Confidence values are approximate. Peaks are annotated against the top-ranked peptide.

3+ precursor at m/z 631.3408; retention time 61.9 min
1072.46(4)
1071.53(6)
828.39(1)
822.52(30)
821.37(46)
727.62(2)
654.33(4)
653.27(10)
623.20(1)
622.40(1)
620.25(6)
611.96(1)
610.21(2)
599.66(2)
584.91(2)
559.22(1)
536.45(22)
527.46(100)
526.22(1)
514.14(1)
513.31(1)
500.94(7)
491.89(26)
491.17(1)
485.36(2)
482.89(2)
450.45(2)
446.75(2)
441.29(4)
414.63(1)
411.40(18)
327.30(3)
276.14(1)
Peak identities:
| m/z | ion |
|---|---|
| 653.27 | y7 |
| 327.30 | y7++ |
| 821.37 | y9 +PA |
| 411.40 | y9++ |
| 500.94 | b8++ |
| 1071.53 | b9 +A |
| 536.45 | b9++ |
| 620.25 | b11++ +PA |
| 491.89 | b8-H2O++ |
| 527.46 | b9-H2O++ |
| 654.33 | y7 iso1 |
| 822.52 | y9 iso1 |
| 1072.46 | b9 iso1 |
Peptide call: [+229.1629]-EEAPATATAPAPAPAAAR
Match probability: 90%
Elemental formula: C79[13C]4H135N22[15N]O27
Monoisotopic mass: 1891.0002 Da
Bond coverage: 3 of 17
Protein match: Nucleolar GTP-binding protein 2 (PAPYR_4925, A0ABQ8UL22)
Residues: 681-698
Organism: Paratrimastix pyriformis
Observed mass: 1891.001 Da

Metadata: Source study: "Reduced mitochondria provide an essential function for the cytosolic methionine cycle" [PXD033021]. The sample was sourced from Paratrimastix pyriformis. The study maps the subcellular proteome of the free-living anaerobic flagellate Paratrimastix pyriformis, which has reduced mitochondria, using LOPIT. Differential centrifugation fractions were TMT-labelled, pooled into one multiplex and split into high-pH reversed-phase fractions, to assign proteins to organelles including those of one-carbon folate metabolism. Recorded for this sample: material: cells; tmt channels: differential centrifugation subcellular fractions (LOPIT). Peptides were produced with trypsin as the protease. Setup: Orbitrap Fusion, CID. The fragment scans are low resolution (about ±0.5 m/z).